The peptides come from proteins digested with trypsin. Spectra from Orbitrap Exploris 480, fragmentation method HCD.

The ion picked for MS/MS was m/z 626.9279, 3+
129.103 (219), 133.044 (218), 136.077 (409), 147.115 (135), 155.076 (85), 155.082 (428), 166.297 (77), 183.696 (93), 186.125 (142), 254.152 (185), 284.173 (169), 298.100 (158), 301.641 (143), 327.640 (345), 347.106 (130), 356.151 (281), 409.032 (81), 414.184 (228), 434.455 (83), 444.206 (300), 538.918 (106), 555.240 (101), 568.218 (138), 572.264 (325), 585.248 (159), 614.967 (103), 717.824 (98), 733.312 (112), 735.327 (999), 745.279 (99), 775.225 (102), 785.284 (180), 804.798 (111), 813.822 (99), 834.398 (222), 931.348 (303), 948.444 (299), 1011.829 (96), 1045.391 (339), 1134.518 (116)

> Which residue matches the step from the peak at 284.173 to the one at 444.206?
Measured gap 160.033 versus residue mass 160.031: a match to cysteine (C) with carbamidomethylation.

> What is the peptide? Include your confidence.
PGVC(cam)GNC(cam)GENVYQC(cam)HK
ID confidence: confident

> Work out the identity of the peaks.
y1-H2O = 129.103; imm. C(cam) = 133.044; imm. Y = 136.077; y1 = 147.115; b2 = 155.082; b3 = 254.152; y2 = 284.173; int. C(cam)H = 298.100; int. C(cam)GE = 347.106; b4 = 414.184; y3 = 444.206; y4-NH3 = 555.240; b6-NH3 = 568.218; y4 = 572.264; b6 = 585.248; y12(2+) = 733.312; y5 = 735.327; b7 = 745.279; b8-NH3 = 785.284; y13-NH3(2+) = 804.798; y6 = 834.398; b9 = 931.348; y7 = 948.444; b10 = 1045.391; y9 = 1134.518

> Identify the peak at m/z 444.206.
The signal at m/z 444.206 is annotated y3: the last 3 residues (CHK), charge 1+.